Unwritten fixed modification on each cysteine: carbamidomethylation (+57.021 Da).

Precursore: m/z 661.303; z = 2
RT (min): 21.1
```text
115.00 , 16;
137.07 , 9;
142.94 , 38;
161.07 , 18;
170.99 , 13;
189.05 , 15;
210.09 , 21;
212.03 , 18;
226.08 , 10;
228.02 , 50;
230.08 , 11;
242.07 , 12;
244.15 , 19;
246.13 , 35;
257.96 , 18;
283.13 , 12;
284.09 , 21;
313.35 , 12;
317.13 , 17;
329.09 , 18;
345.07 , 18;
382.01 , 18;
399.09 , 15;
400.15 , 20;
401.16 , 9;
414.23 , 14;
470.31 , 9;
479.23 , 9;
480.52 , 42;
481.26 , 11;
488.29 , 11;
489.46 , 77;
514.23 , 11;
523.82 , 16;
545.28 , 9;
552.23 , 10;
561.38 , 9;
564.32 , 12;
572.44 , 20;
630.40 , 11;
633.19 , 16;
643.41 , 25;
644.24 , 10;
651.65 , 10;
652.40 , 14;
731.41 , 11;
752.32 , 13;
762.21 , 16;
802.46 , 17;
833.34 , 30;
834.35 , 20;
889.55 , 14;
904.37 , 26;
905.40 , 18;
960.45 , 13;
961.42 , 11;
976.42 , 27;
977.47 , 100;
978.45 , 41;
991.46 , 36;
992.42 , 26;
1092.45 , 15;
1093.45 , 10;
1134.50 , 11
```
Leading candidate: AASTSAAEYADEK[+8.0142], 99%
Matched intensity: 27% | Backbone bonds with an ion: 10 of 12 | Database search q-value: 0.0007 | Source protein: Probable zinc transporter MSC2 (MSC2, Q03455) | Order taken from the database: E12-K13
Labelled peaks: 142.94 [b2], 991.46 [y9], 833.34 [y7], 904.37 [y8], 992.42 [y9 13C], 284.09 [y2], 400.15 [b5-H2O], 212.03 [b3-H2O], 762.21 [y6], 633.19 [y5], 115.00 [a2], 1092.45 [y10], 399.09 [y3], 652.40 [precursor-H2O(2+)], 230.08 [b3], 1093.45 [y10 13C], 137.07 [y1-H2O], 470.31 [y4]

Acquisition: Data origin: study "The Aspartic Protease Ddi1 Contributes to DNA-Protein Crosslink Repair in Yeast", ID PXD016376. The sample was sourced from Saccharomyces cerevisiae. Sample conditions: material: chromatin fraction. The peptides come from proteins digested with trypsin. Run on Orbitrap Fusion, fragmented with HCD. Fragment m/z values are accurate only to about 0.5.